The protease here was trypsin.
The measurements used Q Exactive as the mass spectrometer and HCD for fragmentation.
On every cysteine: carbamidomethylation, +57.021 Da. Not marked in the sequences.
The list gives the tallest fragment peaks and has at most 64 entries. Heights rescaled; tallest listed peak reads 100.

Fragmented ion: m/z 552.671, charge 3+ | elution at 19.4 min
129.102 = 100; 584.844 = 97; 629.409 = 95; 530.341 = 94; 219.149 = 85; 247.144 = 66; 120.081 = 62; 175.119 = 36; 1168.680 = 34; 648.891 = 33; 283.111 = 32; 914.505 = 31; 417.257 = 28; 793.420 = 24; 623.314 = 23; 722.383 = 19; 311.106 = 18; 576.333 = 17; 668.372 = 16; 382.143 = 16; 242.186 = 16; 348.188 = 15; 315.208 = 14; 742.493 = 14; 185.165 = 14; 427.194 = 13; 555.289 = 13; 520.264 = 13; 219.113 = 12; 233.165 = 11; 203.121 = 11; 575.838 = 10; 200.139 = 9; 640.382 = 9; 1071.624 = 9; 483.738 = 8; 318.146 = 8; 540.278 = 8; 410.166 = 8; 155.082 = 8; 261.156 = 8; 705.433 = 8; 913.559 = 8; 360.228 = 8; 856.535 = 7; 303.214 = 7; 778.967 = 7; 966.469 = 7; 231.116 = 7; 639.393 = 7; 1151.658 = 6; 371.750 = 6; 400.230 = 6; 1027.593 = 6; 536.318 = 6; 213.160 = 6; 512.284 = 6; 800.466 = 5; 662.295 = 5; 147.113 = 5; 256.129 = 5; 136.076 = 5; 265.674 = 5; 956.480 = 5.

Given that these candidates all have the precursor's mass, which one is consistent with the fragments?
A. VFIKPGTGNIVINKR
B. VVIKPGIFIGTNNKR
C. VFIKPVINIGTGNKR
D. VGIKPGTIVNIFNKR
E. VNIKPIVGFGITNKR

Choice A (VFIKPGTGNIVINKR).

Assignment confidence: almost certain
What each peak is:
m/z 120.081: imm(F)
m/z 155.082: int(PG)
m/z 175.119: y1
m/z 185.165: int(IV-28)
m/z 213.160: int(IV)
m/z 219.149: a2
m/z 242.186: int(IK)
m/z 247.144: b2
m/z 256.129: int(PGT)
m/z 265.674: y4^2
m/z 303.214: y2
m/z 315.208: y5^2
m/z 360.228: b3
m/z 371.750: y6^2
m/z 400.230: y3-17
m/z 417.257: y3
m/z 427.194: int(PGTGN)
m/z 530.341: y4
m/z 536.318: y10^2
m/z 540.278: int(PGTGNI)
m/z 575.838: y11-18^2
m/z 576.333: y11-17^2
m/z 584.844: y11^2
m/z 629.409: y5
m/z 640.382: y12-17^2
m/z 648.891: y12^2
m/z 705.433: y13^2
m/z 742.493: y6
m/z 778.967: y14^2
m/z 800.466: b8
m/z 856.535: y7
m/z 913.559: y8
m/z 914.505: b9
m/z 1027.593: b10
m/z 1071.624: y10
m/z 1151.658: y11-17
m/z 1168.680: y11
Probable co-eluting peptide: M(+15.99)YAVFQSGGK, charge 2, m/z 552.26; its peaks: y1 147.113, y3 261.156, b2 311.106, y4 348.188, b3 382.143, y6 623.314, y7 722.383, y8 793.420, y9 956.480